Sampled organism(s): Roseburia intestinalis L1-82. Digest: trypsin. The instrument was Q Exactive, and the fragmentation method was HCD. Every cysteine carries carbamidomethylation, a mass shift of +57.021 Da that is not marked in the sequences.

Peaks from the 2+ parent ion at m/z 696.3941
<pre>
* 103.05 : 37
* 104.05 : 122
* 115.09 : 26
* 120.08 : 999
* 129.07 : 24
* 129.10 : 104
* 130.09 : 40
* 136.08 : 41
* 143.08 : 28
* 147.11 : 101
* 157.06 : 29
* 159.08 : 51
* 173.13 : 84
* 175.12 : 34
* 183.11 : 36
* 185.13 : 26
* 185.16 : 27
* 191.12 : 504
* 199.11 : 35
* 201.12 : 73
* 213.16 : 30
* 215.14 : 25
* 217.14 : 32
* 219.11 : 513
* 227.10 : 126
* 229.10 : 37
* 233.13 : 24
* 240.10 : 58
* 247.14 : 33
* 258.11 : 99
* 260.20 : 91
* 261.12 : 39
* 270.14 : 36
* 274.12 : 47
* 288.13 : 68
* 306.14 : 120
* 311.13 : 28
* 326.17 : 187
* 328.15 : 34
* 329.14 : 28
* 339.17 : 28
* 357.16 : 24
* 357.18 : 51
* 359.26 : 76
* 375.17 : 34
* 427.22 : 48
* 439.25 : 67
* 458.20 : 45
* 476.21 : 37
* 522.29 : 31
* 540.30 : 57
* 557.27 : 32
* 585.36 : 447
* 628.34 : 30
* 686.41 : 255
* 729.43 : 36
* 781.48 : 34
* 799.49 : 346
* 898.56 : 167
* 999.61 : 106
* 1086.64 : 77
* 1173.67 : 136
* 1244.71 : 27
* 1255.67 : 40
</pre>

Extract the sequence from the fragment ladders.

The precursor is at m/z 696.3941, its charge is 2+, and its neutral mass is 1390.774 Da.

y series, read from the C-terminus, starting from water plus a proton (19.018):
y1 147.11: +128.09 = K
y2 260.20: +113.09 = L/I
y3 359.26: +99.06 = V
y5 585.36: +226.10 = possibly E + P
y6 686.41: +101.05 = T
y7 799.49: +113.08 = L/I
y8 898.56: +99.07 = V
y9 999.61: +101.05 = T
y10 1086.64: +87.03 = S
y11 1173.67: +87.03 = S
y12 1244.71: +71.04 = A
From the final y ion to the full peptide (MH+): 147.07 = F

b ladder from the N-terminus, baseline proton = 1.007:
b2 219.11: +218.10 = possibly A + F
b3 306.14: +87.03 = S

Combined: FASSTVLT[226.10]VLK. These steps give only the mass of each gap. Each L may be isoleucine.

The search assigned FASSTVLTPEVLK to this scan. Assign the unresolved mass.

- PE: calculated 226.095, observed 226.10
Its calculated mass is 1390.771 Da, and the precursor gives 1390.774.

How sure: confident, 99%
Fragment matches:
120.08	immonium F
219.11	b2+
191.12	a2+
585.36	y5+
799.49	y7+
686.41	y6+
326.17	PEV internal
898.56	y8+
1173.67	y11+
227.10	PE internal
306.14	b3+
999.61	y9+
129.10	y1-H2O+
147.11	y1+
260.20	y2+
173.13	TV-CO internal
1086.64	y10+
359.26	y3+
201.12	TV internal
288.13	b3-H2O+
439.25	PEVL internal
159.08	AS internal
427.22	TPEV internal
130.09	y1-NH3+
476.21	b5-H2O+
183.11	TV-H2O internal
199.11	TP internal
328.15	TPE internal
375.17	b4-H2O+
781.48	y7-H2O+
213.16	VL internal
1244.71	y12+
185.16	VL-CO internal
215.14	LT internal